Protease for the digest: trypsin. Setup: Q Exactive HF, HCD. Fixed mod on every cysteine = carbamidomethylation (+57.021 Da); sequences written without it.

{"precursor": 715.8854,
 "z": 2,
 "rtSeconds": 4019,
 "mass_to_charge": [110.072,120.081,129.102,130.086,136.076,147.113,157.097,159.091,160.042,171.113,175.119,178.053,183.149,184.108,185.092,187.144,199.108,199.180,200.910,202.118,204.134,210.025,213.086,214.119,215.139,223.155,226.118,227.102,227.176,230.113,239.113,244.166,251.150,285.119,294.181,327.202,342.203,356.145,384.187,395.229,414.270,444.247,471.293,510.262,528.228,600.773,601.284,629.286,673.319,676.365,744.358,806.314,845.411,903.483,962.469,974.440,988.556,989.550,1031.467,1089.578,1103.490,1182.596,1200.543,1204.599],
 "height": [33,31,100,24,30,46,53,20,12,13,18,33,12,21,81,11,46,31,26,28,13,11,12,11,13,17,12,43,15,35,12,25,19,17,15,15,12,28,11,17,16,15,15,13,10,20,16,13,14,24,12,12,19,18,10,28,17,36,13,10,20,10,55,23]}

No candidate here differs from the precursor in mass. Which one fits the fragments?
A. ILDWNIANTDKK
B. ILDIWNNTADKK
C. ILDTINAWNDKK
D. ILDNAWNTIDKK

Final answer: A, ILDWNIANTDKK. b and y ions that find a matching peak: 8 for A, 6 for B, 5 for C and 5 for D.

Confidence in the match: 0.99
Fragment annotation: y1-H2O = 129.10 | y1-NH3 = 130.09 | y1 = 147.11 | imm(W) = 159.09 | a2 = 199.18 | b2 = 227.18 | b3 = 342.20 | y7++ = 395.23 | y6 = 676.37 | y8 = 903.48 | y9 = 1089.58 | y10 = 1204.60